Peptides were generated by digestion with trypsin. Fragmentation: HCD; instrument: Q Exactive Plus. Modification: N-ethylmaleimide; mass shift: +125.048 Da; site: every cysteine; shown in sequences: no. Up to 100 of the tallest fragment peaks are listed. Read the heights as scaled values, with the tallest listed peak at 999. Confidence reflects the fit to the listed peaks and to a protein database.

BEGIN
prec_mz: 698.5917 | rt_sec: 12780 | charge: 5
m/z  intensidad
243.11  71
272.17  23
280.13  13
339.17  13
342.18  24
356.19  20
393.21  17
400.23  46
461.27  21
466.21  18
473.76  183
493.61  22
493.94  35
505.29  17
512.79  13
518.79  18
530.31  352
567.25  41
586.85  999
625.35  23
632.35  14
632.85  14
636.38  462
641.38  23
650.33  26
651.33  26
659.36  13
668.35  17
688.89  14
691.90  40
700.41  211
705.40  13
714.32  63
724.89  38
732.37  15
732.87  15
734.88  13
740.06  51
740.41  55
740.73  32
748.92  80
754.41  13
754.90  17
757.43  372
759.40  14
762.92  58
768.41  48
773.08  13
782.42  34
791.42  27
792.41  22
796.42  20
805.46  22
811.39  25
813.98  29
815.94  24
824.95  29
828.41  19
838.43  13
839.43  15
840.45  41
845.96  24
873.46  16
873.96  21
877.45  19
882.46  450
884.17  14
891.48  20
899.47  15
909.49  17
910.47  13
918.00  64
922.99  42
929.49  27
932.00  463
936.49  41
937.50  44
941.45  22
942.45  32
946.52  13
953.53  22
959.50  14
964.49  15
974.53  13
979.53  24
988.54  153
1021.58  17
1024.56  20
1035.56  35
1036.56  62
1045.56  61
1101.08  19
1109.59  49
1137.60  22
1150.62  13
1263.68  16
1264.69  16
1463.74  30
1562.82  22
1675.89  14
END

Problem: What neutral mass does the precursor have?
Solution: A neutral mass of 3487.922 Da follows from (m/z − 1.00728) × 5.

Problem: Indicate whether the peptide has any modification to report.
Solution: No, there is none to report.

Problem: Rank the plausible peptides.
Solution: {"ATKPLEEALASSHLSLDVINQVILFGGGTRVPR": 0.99}

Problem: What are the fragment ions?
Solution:
272.17  y2 +PR
400.23  y8^2+
946.52  y9 +F
473.76  y9^2+
530.31  y10^2+ +L
586.85  y11^2+ +I
636.38  y12^2+ +V
700.41  y13^2+ +Q
757.43  y14^2+ +N
505.29  y14^3+
813.98  y15^2+ +I
840.45  b8
953.53  b9 +L
1024.56  b10 +A
512.79  b10^2+
668.35  b13^2+ +SSH
724.89  b14^2+ +L
768.41  b15^2+ +S
824.95  b16^2+ +L
882.46  b17^2+ +D
932.00  b18^2+ +V
988.54  b19^2+ +I
659.36  b19^3+
1045.56  b20^2+ +N
1109.59  b21^2+ +Q
740.06  b21^3+
773.08  b22^3+ +V
782.42  y8-NH3
929.49  y9-NH3
691.90  y13-NH3^2+
748.92  y14-NH3^2+
805.46  y15-NH3^2+
759.40  b15-H2O^2+
815.94  b16-H2O^2+
873.46  b17-H2O^2+
873.96  b17-NH3^2+
922.99  b18-H2O^2+
979.53  b19-H2O^2+
1036.56  b20-H2O^2+
1101.08  b21-NH3^2+
1263.68  b24-NH3^2+
243.11  int. NQ
342.18  int. NQV
356.19  int. INQ

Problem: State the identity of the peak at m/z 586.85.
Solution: Ion: y11^2+. m/z: 586.85. Corresponds to the last 11 residues (ILFGGGTRVPR), charge 2+.

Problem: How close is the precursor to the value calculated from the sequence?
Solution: Against the calculated m/z of 698.5903, the error is +2.0 ppm.

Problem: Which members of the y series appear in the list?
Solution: y2, y8, y9, y10, y11, y12, y13, y14 and y15.